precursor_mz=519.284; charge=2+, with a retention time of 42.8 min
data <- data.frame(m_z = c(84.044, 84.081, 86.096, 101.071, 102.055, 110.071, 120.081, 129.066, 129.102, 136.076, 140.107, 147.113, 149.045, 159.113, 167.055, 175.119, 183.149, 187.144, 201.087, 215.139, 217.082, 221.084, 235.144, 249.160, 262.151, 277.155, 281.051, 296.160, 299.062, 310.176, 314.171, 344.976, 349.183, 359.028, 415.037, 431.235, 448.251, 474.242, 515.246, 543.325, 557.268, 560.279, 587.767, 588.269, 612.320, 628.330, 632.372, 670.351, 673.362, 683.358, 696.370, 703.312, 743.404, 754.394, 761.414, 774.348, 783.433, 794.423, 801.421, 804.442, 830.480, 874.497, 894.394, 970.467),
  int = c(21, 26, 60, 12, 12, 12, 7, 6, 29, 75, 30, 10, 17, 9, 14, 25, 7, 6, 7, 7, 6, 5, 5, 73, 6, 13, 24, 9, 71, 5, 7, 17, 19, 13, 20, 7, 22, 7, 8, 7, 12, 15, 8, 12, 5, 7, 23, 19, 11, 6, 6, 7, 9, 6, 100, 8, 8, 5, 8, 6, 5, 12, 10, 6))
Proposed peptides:
1. YIEK(prop)VSSR (0.90)
Modifications: propionylation on K4
Chemical formula: C46H76N12O15
Cleavages seen: 7 of 7
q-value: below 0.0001
Species: Homo sapiens
Precursor neutral mass: 1036.553 Da
Ions assigned:
* 84.044 = imm(E-H2O)
* 86.096 = imm(L/I)
* 102.055 = imm(E)
* 136.076 = imm(Y)
* 175.119 = y1
* 249.160 = a2
* 262.151 = y2
* 277.155 = b2
* 296.160 = internal EK(prop)-H2O
* 314.171 = internal EK(prop)
* 349.183 = y3
* 448.251 = y4
* 632.372 = y5
* 743.404 = y6-H2O
* 761.414 = y6
* 874.497 = y7

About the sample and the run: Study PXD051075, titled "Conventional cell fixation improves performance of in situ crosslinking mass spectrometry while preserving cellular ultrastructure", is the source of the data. Species listed for the study: Escherichia coli and Homo sapiens. Sample details: strain: A549; material: cells; treatment: 4% formaldehyde fixation; dose: 1 mM labeling reagent; time: 30 min labeling; medium: Ham's F-12K with 10% FBS. Cleavage enzyme: trypsin. Data were collected with HCD fragmentation on Orbitrap Eclipse.